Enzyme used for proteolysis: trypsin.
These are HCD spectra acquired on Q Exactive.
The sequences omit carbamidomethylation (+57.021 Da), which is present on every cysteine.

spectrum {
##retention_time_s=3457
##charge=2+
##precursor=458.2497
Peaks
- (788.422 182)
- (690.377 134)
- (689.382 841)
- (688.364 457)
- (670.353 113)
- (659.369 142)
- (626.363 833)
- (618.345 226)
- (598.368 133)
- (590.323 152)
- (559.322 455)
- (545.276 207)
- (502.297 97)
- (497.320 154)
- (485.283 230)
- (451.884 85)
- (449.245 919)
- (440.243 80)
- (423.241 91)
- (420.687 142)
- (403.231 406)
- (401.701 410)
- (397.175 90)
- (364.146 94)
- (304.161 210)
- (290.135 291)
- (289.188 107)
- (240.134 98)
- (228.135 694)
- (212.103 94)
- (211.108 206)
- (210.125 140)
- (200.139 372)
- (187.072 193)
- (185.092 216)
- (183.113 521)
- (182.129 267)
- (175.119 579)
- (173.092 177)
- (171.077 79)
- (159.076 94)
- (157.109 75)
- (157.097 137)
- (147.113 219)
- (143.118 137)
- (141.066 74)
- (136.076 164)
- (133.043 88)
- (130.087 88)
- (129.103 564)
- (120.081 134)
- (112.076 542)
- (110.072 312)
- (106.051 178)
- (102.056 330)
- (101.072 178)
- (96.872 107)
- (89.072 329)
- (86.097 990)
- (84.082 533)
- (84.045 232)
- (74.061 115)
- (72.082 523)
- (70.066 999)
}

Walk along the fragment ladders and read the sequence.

The precursor at m/z 458.2497, charge 2+, has a neutral mass of 914.485 Da.

y ions in order from the C-terminus, measured from water plus a proton (19.018):
y1 175.119: +156.101 = R
y2 304.161: +129.042 = E
y3 403.231: +99.070 = V
y4 502.297: +99.066 = V
y5 559.322: +57.025 = G
y6 688.364: +129.042 = E
End of the y ladder to MH+: 227.13 = a gap (could be A + R, or L/I + N, or Q + V, in either order)

That gives {227.13}EGVVER; these steps do not settle the rest.

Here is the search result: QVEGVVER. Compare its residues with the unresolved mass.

- QV: calculated 227.127, observed 227.13
Peptide mass: 914.482 Da (calculated).

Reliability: 0.99
Peaks accounted for: [(72.08, "immonium V"), (84.05, "immonium E-H2O"), (101.07, "a1"), (102.06, "immonium E"), (157.11, "y1-H2O"), (175.12, "y1"), (200.14, "a2"), (210.13, "b2-H2O"), (211.11, "b2-NH3"), (228.14, "b2"), (304.16, "y2"), (397.18, "b4-NH3"), (403.23, "y3"), (449.25, "precursor-H2O^2+"), (502.30, "y4"), (559.32, "y5"), (670.35, "y6-H2O"), (688.36, "y6")]